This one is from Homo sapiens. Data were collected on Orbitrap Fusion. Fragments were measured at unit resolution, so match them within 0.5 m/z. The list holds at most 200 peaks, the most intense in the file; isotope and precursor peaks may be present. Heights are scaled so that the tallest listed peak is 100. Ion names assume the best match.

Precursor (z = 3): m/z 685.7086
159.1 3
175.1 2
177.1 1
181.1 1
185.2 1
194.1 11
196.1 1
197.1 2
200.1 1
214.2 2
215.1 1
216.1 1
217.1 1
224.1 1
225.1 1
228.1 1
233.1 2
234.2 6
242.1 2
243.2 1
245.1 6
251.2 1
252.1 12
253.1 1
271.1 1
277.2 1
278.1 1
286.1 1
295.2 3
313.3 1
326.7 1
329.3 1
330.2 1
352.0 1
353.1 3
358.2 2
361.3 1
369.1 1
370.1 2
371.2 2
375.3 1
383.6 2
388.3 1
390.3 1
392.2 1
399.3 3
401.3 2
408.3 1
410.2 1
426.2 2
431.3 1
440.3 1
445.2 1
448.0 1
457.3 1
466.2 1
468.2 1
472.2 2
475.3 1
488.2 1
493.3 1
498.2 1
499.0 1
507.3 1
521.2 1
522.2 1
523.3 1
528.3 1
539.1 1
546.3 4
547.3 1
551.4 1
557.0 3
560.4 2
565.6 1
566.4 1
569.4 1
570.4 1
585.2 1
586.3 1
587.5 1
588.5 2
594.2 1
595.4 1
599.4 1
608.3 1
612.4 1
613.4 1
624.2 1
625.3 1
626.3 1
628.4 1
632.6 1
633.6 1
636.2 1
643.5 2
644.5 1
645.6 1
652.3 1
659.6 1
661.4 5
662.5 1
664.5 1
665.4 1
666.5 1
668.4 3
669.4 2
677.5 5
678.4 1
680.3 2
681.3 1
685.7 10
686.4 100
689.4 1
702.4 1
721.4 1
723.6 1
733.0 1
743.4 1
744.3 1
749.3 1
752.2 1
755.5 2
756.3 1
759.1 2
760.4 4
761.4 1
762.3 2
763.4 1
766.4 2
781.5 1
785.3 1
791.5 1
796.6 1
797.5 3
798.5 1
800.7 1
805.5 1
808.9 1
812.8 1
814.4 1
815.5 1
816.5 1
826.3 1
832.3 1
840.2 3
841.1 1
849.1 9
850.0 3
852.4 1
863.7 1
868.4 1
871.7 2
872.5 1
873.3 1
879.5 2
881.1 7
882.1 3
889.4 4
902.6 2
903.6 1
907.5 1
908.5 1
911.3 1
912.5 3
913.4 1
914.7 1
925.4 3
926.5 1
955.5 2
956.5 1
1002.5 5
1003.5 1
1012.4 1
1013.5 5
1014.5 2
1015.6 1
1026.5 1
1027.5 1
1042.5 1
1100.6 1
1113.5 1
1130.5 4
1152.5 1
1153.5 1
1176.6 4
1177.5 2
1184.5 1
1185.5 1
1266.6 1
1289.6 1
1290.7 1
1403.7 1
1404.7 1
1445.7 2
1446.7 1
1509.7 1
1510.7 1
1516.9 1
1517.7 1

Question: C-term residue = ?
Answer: Lysine [K].

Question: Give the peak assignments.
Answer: {"252.1": "y2 +PK[+8.0142]", "388.3": "y3 +K[+8.0142]", "445.2": "y4 +G", "546.3": "y5 +T", "661.4": "y6 +D", "797.5": "y7 +K[+8.0142]", "912.5": "y8 +D", "1013.5": "y9 +T", "507.3": "y9^2", "1176.6": "y10 +Y", "1289.6": "y11 +L", "645.6": "y11^2", "1403.7": "y12 +N", "702.4": "y12^2", "1516.9": "y13 +I", "759.1": "y13^2", "832.3": "y14^2 +M[+15.9949]", "881.1": "y15^2 +P", "159.1": "b2 +TG", "295.2": "b3 +K[+8.0142]", "392.2": "b4 +P", "652.3": "b6 +M[+15.9949]I", "326.7": "b6^2", "766.4": "b7 +N", "383.6": "b7^2", "879.5": "b8 +L", "440.3": "b8^2", "1042.5": "b9 +Y", "1509.7": "b13", "755.5": "b13^2", "902.6": "b16^2 +TGK[+8.0142]", "234.2": "y2-H2O", "528.3": "y5-H2O", "277.2": "b3-H2O", "521.2": "b5-H2O", "547.3": "y5 M+1", "662.5": "y6 M+1", "798.5": "y7 M+1", "913.4": "y8 M+1", "1014.5": "y9 M+1", "1177.5": "y10 M+1", "1290.7": "y11 M+1", "1404.7": "y12 M+1", "1510.7": "b13 M+1", "1517.7": "y13 M+1"}

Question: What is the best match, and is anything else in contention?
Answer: TGK[+8.0142]PM[+15.9949]INLYTDK[+8.0142]DTGK[+8.0142]PK[+8.0142]
How sure: confident, 99%
Other candidates: none found

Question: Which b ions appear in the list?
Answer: b2, b3, b4, b6, b7, b8, b9, b13 and b16.

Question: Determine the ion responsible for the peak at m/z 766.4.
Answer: m/z: 766.4 | Ion: b7 | Description: the first 7 residues (TGKPMIN), charge 1+